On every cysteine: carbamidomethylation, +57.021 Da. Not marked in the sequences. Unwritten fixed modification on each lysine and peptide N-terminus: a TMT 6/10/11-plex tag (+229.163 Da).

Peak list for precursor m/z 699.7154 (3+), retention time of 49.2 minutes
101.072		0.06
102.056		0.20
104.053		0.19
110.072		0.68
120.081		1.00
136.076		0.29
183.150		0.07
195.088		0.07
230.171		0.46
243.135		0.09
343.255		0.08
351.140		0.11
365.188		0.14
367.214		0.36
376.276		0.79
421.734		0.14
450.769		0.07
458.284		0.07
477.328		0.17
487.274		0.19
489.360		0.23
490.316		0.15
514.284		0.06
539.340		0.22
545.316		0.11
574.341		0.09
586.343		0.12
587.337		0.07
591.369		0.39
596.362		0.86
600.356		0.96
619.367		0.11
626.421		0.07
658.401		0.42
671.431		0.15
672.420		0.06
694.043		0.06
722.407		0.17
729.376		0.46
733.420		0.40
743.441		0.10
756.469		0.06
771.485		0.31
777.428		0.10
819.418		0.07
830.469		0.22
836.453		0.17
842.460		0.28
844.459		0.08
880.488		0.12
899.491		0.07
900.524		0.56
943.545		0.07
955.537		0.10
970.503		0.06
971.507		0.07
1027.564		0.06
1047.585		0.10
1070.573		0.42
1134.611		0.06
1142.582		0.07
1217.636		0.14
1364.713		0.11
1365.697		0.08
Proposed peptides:
1. ANANEILDFFHGYK, probability 99%
Modifications: only the fixed ones
Monoisotopic mass: 2096.1097 Da
Mass error: +7.0 ppm
Share of listed intensity explained: 53%
Bonds covered: 9 of 13
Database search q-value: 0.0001
Protein: RNA-binding protein 12B-A-like (LOC120102832, A0A8I6ADB2)
Taxon: Rattus norvegicus
Observed mass: 2096.124 Da
Assignments: [(102.056, "imm. E"), (110.072, "imm. H"), (120.081, "imm. F"), (136.076, "imm. Y"), (195.088, "int. HG"), (230.171, "intact tag"), (243.135, "int. EI"), (367.214, "y4^2+"), (376.276, "y1"), (514.284, "y6^2+"), (539.340, "y2"), (596.362, "y3"), (694.043, "prec-NH3^3+"), (729.376, "b5"), (733.420, "y4"), (842.460, "b6"), (880.488, "y5"), (955.537, "b7"), (1027.564, "y6"), (1070.573, "b8"), (1142.582, "y7"), (1217.636, "b9"), (1364.713, "b10")]
Likely interfering peptide: IDQLMIEMDGTENK, charge 3, m/z 699.03; its peaks: b2 458.284, y2 490.316, b3 586.343, y3 619.367, y5 777.428, b5 830.469, b6 943.545

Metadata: Sampled organism(s): Rattus norvegicus. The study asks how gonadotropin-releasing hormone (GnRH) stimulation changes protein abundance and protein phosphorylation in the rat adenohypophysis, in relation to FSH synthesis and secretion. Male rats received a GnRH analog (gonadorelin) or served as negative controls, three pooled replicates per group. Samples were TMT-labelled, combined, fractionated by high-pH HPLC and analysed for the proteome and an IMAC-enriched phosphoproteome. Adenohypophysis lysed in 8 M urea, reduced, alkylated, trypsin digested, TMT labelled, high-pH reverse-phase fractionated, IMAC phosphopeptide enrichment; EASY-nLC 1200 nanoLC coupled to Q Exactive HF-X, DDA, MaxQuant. Sample conditions: material: adenohypophysis; multiplexed conditions: negative control and GnRH (gonadorelin) treated. The sample was digested using trypsin. Frag. method: HCD.